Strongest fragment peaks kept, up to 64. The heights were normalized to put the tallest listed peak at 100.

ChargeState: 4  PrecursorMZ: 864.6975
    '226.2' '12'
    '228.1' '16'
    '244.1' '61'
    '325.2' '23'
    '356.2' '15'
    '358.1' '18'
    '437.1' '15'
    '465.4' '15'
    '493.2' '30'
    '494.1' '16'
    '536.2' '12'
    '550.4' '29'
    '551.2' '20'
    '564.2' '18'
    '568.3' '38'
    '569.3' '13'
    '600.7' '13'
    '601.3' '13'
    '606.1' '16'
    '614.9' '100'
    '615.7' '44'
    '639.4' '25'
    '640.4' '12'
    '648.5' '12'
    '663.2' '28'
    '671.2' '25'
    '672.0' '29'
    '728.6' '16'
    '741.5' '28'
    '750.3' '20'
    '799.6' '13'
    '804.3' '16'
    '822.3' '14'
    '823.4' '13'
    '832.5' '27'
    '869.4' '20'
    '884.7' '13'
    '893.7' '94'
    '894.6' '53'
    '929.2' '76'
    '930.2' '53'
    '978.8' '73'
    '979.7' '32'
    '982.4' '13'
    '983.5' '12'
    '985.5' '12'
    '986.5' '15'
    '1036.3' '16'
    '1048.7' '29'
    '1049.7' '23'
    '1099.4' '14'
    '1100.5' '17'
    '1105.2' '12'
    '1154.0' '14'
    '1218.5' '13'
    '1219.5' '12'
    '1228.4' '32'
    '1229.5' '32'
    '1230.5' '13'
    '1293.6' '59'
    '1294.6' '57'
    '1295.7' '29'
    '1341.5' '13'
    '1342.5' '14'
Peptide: IWHHTFYNELR(cit)VAPEEHPVLLTEATLNPK
Posterior probability: 98%
Formula: C160H239N41O45
Backbone bonds with an ion: 11 of 28
Protein match: POTE ankyrin domain family member F (POTEF, A5A3E0)
Position in protein: 785-813
Organism: Homo sapiens
Residues whose order the peaks leave open: I1-H3, H4-F6, N8-E9, R11-V12, A13-H17, P18-L20, L21-T22, E23-L26, P28-K29
Peaks accounted for:
244.1	y2
358.1	y3
986.5	y9
648.5	y12++
437.1	b3
822.3	b6
985.5	b7
493.2	b7++
1228.4	b9
614.9	b9++
1341.5	b10
671.2	b10++
799.6	b12++
1342.5	b22++
226.2	y2-H2O
804.3	b6-H2O
550.4	b8++ or y10++
1099.4	b8 or y10

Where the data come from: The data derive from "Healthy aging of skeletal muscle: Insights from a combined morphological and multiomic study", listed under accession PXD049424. Origin (species): Homo sapiens. Sample details: material: skeletal muscle biopsy; clinical group: healthy (no neuromuscular disorder); extract: whole tissue protein lysate, tryptic digest. The enzyme used for digestion was trypsin. Fragmentation: HCD; instrument: Orbitrap Fusion Lumos. Fragment m/z values are accurate only to about 0.5.